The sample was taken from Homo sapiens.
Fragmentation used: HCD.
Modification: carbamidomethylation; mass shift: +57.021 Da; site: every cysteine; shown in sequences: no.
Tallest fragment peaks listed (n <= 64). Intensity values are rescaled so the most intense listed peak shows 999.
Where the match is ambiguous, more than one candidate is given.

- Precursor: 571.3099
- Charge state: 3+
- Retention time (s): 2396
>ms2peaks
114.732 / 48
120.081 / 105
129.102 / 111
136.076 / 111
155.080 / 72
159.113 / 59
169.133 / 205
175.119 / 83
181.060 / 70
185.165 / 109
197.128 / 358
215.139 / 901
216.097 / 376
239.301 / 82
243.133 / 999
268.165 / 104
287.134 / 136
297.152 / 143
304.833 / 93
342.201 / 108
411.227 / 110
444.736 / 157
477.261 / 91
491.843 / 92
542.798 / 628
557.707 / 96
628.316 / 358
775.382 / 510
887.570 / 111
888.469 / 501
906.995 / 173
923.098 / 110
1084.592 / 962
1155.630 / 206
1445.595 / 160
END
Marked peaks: 120.081 = Imm-F, 169.133 = int PV-CO, 175.119 = y1, 197.128 = int PV, 215.139 = a2, 216.097 = int SQ, 243.133 = b2, 268.165 = int APV, 287.134 = int SQA, 342.201 = b3, 411.227 = b4-H2O, 444.736 = y8²⁺, 542.798 = y10²⁺, 628.316 = y6, 775.382 = y7, 888.469 = y8, 1084.592 = b10, 1155.630 = y11
Call: LEVSQAPVIFSHSAAR
Reliability: 99%
Could also be: nothing close
Modifications: none
Mass error: +1.5 ppm
Matched intensity: 80%
Residues whose order the peaks leave open: L1-E2, S4-Q5, P7-V8, S11-A15